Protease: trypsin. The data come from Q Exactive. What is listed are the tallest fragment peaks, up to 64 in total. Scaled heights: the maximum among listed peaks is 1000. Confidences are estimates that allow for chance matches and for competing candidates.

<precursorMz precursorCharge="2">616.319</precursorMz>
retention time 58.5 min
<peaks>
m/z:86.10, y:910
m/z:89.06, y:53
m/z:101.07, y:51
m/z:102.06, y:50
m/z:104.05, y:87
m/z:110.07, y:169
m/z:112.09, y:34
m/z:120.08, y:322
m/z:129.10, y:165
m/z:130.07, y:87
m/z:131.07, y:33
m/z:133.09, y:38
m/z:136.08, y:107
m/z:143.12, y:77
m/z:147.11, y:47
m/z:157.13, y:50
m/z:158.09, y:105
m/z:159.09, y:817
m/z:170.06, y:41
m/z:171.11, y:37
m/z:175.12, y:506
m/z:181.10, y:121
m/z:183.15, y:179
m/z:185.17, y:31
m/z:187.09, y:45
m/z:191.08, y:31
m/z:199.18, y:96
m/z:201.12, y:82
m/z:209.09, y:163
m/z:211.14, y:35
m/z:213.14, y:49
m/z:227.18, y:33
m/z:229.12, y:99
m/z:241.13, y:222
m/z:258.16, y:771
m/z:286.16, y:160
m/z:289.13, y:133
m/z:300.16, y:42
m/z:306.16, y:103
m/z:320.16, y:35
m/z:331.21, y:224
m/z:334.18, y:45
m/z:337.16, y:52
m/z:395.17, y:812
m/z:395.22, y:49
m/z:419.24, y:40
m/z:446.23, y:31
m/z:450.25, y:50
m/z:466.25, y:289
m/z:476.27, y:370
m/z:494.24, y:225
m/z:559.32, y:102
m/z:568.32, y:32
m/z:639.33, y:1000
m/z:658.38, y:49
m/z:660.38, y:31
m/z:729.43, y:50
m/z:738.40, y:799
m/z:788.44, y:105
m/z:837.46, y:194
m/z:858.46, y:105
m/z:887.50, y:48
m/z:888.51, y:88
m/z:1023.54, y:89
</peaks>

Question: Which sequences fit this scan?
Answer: {"(-17.03)-QPWVVYGLMR": "secure"}

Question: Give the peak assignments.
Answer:
86.10,Imm-L/I
101.07,Imm-Q
104.05,Imm-M
112.09,Imm-R-NH3
136.08,Imm-Y
143.12,int(GL-CO)
158.09,y1-NH3
159.09,Imm-W
171.11,int(GL)
175.12,y1
181.10,a2
191.08,b2-H2O
209.09,b2
258.16,int(WV-CO)
286.16,int(WV)
289.13,y2-NH3
306.16,y2
320.16,int(VYG)
334.18,int(YGL)
395.17,b3
419.24,y3
466.25,a4
476.27,y4
494.24,b4
639.33,y5
738.40,y6
837.46,y7
1023.54,y8